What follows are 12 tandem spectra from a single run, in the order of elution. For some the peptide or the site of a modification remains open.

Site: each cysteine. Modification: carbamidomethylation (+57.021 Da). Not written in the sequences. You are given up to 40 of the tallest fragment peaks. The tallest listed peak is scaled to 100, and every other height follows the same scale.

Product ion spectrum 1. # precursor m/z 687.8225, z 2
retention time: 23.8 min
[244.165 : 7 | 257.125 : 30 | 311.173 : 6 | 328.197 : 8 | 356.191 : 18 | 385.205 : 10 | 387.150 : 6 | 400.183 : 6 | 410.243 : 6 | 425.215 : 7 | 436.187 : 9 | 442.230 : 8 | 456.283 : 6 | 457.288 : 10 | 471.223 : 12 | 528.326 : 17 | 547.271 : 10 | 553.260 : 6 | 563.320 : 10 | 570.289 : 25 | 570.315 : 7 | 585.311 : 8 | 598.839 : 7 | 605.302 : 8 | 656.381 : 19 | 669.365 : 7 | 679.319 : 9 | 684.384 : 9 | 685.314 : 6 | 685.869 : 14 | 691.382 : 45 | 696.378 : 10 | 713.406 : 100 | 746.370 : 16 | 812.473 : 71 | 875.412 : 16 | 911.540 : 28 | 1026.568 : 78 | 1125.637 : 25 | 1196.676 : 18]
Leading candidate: QEELEAQAEEAK
How sure: good
Fragment annotation:
547.271  y5
746.370  y7
875.412  y8
387.150  b3
679.319  precursor-NH3++

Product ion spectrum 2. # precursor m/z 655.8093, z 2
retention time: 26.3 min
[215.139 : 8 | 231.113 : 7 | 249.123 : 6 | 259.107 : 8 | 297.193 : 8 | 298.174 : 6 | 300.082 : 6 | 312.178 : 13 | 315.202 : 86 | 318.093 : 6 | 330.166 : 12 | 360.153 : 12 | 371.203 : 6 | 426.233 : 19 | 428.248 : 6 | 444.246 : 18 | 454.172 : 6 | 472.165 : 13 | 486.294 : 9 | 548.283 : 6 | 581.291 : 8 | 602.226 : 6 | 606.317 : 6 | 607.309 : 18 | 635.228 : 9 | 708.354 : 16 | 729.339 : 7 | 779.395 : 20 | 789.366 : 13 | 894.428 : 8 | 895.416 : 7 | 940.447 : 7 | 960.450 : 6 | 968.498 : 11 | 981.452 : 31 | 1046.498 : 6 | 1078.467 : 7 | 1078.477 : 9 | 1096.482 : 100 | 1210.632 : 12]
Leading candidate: TLDSDATYEPAK
How sure: firm
Fragment annotation:
315.202  y3
444.246  y4
607.309  y5
708.354  y6
779.395  y7
894.428  y8
981.452  y9
1096.482  y10
215.139  b2
330.166  b3
297.193  y3-H2O
298.174  y3-NH3
426.233  y4-H2O
1078.467  y10-H2O
300.082  internal-DSD-H2O
318.093  internal-DSD

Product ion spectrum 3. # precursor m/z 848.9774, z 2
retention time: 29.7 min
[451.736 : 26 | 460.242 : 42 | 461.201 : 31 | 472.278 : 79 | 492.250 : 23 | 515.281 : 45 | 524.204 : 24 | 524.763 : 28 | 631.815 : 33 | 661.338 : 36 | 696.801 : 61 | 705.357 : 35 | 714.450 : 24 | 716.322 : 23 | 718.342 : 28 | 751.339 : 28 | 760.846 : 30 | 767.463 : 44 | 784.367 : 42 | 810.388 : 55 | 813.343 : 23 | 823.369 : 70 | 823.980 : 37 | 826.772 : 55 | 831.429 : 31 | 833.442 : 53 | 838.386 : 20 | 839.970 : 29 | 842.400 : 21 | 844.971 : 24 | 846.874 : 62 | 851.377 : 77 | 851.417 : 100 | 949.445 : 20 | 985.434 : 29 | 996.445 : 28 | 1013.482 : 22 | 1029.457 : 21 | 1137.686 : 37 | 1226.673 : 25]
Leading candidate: SSSQAVLEKPVVPVEK
How sure: good
Fragment annotation:
472.278  y4
767.463  y7
1137.686  y10
461.201  b5
839.970  precursor-H2O++

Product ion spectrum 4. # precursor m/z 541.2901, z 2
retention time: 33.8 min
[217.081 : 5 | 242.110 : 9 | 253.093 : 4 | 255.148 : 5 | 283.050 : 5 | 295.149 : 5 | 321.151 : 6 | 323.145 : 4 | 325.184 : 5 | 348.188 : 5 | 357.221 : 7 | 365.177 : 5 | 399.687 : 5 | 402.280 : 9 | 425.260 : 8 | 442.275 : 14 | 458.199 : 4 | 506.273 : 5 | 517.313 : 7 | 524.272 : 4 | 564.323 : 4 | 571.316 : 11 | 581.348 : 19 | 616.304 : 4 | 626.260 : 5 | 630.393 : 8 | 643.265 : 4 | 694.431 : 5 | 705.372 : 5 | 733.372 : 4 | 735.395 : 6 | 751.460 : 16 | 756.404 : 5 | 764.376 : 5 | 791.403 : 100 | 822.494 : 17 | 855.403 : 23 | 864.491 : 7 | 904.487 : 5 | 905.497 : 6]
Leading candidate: IIGYEM[Oxidation]AIR
How sure: good
Fragment annotation:
506.273  y4
399.687  y6++
855.403  y7
442.275  y4-CH4SO
571.316  y5-CH4SO
791.403  y7-CH4SO
904.487  y8-CH4SO

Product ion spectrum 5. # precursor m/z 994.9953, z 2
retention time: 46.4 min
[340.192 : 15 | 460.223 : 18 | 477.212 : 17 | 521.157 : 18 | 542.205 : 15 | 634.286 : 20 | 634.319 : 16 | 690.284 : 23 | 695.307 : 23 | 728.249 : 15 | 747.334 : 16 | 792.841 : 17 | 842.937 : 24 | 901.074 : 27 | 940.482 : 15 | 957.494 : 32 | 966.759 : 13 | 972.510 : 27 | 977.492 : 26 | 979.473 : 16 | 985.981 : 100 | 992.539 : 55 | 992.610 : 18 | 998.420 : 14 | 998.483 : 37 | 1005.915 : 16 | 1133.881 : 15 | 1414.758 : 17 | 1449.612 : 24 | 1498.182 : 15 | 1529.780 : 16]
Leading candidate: QLSMDDLTKPVEEENIK
How sure: good
Fragment annotation:
957.494  y8
1414.758  y12
1529.780  y13
460.223  b4
690.284  b6
940.482  y8-NH3
985.981  precursor-H2O++

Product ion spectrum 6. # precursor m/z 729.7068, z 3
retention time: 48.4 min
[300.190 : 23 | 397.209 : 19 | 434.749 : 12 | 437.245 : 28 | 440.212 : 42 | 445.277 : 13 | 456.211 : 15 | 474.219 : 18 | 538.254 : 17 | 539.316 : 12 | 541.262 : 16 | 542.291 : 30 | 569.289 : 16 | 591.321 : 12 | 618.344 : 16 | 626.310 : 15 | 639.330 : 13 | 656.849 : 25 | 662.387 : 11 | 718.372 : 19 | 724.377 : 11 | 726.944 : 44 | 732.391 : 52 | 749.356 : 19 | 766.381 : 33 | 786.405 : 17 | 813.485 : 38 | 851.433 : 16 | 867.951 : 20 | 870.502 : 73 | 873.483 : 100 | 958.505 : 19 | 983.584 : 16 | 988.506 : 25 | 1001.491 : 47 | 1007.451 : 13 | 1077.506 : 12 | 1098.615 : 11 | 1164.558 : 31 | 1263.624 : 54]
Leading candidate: RGGLGYGETDALEHLVTEAAK
How sure: tentative
Fragment annotation:
618.344  y6
434.749  y8++
591.321  y11++
1077.506  b11

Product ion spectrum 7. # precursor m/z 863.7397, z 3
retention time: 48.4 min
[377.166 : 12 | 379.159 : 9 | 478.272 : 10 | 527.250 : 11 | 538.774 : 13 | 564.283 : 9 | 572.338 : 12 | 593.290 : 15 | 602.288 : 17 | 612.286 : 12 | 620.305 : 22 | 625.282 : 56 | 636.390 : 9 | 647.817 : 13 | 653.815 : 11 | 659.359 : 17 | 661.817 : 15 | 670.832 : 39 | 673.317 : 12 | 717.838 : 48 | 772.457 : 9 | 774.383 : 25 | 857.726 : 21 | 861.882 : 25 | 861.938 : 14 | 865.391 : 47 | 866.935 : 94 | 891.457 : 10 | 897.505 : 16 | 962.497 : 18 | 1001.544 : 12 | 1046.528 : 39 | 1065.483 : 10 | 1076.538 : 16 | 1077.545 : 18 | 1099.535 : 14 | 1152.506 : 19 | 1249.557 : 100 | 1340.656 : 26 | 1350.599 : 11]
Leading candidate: TYIRDEIANYTPSDEDLDYPAK
How sure: good
Fragment annotation:
478.272  y4
593.290  y5
1065.483  y9
1152.506  y10
1249.557  y11
625.282  y11++
1350.599  y12
891.457  b7
962.497  b8
1076.538  b9
538.774  b9++
620.305  b10++
1340.656  b11
670.832  b11++
661.817  b11-H2O++
857.726  precursor-H2O+++
379.159  internal-NYT
1077.545  b9 M+1

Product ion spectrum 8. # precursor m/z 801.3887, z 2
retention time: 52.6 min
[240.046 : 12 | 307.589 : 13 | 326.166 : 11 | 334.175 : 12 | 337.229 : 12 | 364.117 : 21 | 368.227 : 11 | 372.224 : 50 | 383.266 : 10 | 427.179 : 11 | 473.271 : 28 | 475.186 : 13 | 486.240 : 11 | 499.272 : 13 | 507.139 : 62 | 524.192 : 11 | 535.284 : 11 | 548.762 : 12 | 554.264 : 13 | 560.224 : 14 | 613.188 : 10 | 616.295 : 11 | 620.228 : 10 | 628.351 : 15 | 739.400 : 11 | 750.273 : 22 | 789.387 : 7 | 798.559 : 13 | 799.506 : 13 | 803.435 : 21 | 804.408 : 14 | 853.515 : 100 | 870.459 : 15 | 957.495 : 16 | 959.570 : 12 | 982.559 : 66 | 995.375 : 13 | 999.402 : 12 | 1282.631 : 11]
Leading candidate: [Acetyl]-M[Oxidation]DSDLEPVALTPQK
How sure: good
Fragment annotation:
372.224  y3
473.271  y4
853.515  y8
982.559  y9
507.139  b4
620.228  b5
364.117  a3

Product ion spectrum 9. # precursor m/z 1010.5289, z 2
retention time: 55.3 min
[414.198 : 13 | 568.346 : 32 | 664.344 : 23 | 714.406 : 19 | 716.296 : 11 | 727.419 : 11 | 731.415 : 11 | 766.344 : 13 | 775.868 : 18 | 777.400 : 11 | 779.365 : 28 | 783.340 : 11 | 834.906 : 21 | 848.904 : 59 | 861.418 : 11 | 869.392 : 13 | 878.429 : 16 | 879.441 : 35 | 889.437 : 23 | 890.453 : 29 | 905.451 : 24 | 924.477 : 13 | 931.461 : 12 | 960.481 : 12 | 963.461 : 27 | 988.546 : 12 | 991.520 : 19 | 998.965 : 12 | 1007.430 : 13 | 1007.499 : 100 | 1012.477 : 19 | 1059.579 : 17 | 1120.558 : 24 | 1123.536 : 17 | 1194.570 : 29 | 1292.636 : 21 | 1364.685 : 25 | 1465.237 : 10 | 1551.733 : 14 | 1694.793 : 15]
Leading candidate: IGAIMGLGIAYAGSQNDQIK
How sure: good
Fragment annotation:
889.437  y8
960.481  y9
1123.536  y10
1194.570  y11
1364.685  y13

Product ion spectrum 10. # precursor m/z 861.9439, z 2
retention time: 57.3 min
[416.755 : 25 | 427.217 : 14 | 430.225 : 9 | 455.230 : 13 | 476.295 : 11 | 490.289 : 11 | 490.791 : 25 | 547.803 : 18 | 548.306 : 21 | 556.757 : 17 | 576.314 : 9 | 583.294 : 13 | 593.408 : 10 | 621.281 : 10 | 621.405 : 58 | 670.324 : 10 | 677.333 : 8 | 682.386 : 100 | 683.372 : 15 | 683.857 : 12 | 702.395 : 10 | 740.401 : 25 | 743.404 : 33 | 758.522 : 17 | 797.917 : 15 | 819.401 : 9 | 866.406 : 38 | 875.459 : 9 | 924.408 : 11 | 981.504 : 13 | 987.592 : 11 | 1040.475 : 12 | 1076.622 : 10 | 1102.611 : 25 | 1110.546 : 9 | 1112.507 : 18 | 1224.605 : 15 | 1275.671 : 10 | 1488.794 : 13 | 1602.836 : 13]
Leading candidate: [Gln->pyro-Glu]-QMLVQSNSAVPPELAR
How sure: good
Fragment annotation:
682.386  y6
455.230  b4
583.294  b5
670.324  b6
797.917  y15-NH3++
924.408  b9-H2O

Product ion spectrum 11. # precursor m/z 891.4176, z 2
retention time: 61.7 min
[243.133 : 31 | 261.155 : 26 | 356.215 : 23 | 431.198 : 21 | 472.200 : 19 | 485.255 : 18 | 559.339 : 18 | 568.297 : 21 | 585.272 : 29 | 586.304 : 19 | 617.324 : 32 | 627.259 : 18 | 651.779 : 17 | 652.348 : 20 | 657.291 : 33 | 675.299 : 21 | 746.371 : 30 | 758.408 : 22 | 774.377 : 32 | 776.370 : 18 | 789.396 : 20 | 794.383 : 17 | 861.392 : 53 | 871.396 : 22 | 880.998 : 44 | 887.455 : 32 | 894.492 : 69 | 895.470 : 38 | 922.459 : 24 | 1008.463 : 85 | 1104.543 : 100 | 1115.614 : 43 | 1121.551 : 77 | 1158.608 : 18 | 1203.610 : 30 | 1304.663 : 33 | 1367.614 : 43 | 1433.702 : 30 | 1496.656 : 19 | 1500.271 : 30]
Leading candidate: VSVEDMLFDEQDINK
How sure: firm
Fragment annotation:
261.155  y2
617.324  y5
746.371  y6
861.392  y7
431.198  y7++
1008.463  y8
1121.551  y9
1367.614  y11
1496.656  y12
774.377  b7
675.299  y11-H2O++

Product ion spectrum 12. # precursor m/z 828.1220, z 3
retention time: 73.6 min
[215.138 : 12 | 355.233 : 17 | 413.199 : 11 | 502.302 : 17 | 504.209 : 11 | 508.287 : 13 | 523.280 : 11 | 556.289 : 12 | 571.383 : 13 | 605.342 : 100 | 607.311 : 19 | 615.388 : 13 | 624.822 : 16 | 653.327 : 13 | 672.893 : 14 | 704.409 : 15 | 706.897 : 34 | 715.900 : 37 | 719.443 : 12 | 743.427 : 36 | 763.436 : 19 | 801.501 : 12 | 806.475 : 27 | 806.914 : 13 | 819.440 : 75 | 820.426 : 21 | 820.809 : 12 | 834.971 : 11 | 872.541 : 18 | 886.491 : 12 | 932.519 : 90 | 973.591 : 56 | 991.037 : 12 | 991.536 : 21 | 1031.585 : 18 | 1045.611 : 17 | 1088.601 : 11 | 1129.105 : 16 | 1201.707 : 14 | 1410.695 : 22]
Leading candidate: LLQFLEMEKDYVTAETLVLVK
How sure: good
Fragment annotation:
801.501  y7
872.541  y8
973.591  y9
991.037  y17++
355.233  b3
502.302  b4
615.388  b5
1410.695  b11
991.536  y17++ M+1

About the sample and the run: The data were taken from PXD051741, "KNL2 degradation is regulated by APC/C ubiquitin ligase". The sample was prepared from Arabidopsis thaliana. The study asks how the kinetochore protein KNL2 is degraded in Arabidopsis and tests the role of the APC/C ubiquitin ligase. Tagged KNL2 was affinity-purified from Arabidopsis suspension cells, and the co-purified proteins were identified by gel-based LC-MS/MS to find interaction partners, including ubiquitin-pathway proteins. Recorded for this sample: extract: IgG bead affinity purification, in-gel tryptic digest. Protease used: trypsin. Instrument = maXis.